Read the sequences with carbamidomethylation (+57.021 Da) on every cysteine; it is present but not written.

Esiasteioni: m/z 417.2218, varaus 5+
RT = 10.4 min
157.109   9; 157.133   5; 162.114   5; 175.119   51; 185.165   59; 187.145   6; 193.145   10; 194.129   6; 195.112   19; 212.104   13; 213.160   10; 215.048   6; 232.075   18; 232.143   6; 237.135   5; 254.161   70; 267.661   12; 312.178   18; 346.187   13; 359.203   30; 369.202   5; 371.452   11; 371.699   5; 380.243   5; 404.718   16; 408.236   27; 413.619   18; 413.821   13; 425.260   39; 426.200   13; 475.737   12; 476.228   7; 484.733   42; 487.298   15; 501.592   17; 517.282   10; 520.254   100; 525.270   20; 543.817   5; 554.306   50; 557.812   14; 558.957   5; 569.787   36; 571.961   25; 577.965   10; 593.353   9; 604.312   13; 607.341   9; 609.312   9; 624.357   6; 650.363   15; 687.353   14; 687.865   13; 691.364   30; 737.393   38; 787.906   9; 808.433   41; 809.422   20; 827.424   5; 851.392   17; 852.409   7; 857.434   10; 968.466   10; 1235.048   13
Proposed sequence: RPPGTAERPGLVCHELHR (0.99)
Mods: only the fixed ones
Theoretical neutral mass: 2081.0701 Da
Error: +1.2 ppm
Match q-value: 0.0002
Protein match: Collagen alpha-3(V) chain (COL5A3, P25940)
Fragment assignments: [(157.109, "y1-H2O+"), (175.119, "y1+"), (195.112, "internal PP"), (237.135, "b2-NH3+"), (254.161, "b2+"), (312.178, "y2+"), (346.187, "y5++"), (380.243, "a4+"), (408.236, "b4+"), (413.619, "p-H2O^5"), (413.821, "p-NH3^5"), (425.260, "y3+"), (426.200, "y6++"), (475.737, "y7++"), (501.592, "y12+++"), (525.270, "y13+++"), (554.306, "y4+"), (557.812, "b11-H2O++"), (558.957, "y14+++"), (577.965, "y15+++"), (607.341, "b12-H2O++"), (609.312, "y10++"), (687.353, "y11++"), (691.364, "y5+"), (851.392, "y6+"), (857.434, "y15-H2O++")]
Looks chimeric with: IVACASYKPSR, charge 3, m/z 417.89; its peaks: b2+ 213.160, y3+ 359.203, y4+ 487.298, y5+ 650.363, y6+ 737.393, y7+ 808.433, y8+ 968.466

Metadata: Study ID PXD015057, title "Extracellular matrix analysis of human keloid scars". The origin of the sample is Homo sapiens. Sample conditions: material: dermis (de-epithelialized skin); extract: 0.5 M sodium chloride (loosely bound ECM fraction). Proteins were digested with trypsin. What were the spectra measured on? Q Exactive.